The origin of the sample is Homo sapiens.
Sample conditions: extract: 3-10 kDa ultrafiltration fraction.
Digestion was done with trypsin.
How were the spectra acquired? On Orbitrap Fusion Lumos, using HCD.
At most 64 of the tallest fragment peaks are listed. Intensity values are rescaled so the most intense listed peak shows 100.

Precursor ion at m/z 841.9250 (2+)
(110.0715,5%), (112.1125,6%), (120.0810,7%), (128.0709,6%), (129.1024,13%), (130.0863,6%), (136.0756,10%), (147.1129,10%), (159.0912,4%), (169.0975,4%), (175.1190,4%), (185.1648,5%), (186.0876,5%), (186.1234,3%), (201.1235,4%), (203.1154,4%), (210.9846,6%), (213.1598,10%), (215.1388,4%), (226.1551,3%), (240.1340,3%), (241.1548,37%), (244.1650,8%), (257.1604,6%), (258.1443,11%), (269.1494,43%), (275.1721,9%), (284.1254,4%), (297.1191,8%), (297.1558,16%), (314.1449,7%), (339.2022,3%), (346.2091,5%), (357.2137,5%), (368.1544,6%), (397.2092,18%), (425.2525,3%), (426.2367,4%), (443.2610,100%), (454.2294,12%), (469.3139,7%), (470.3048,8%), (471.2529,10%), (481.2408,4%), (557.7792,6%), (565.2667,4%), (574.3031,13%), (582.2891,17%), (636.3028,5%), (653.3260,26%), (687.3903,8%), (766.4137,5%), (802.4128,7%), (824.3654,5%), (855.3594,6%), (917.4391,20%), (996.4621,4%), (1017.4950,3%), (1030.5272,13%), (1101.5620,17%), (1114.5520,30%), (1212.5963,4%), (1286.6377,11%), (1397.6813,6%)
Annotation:
| m/z | ion |
|---|---|
| 112.1125 | a1+ |
| 129.1024 | y1-H2O+ |
| 130.0863 | y1-NH3+ |
| 147.1129 | y1+ |
| 169.0975 | internal PA |
| 186.0876 | internal QG |
| 241.1548 | a2+ |
| 257.1604 | y2-H2O+ |
| 258.1443 | y2-NH3+ |
| 269.1494 | b2+ |
| 275.1721 | y2+ |
| 297.1558 | internal PAQ |
| 314.1449 | internal QGQ |
| 346.2091 | y3+ |
| 397.2092 | b3+ |
| 425.2525 | y4-H2O+ |
| 426.2367 | y4-NH3+ |
| 443.2610 | y4+ |
| 454.2294 | b4+ |
| 565.2667 | b5-NH3+ |
| 574.3031 | y5+ |
| 582.2891 | b5+ |
| 636.3028 | b6-NH3+ |
| 653.3260 | b6+ |
| 687.3903 | y6+ |
| 766.4137 | b7+ |
| 802.4128 | y7+ |
| 917.4391 | y8+ |
| 996.4621 | b9+ |
| 1030.5272 | y9+ |
| 1101.5620 | y10+ |
| 1212.5963 | y11-NH3+ |
| 1286.6377 | y12+ |
| 1397.6813 | y13-NH3+ |
Peptide: (+26.02)-LEQGQAIDDLMPAQK, very likely, 85%
Modifications: an acetaldehyde adduct on the N-terminus
Bond coverage: 13 of 14
Taxon: Homo sapiens
Order not shown by the fragments: L1-E2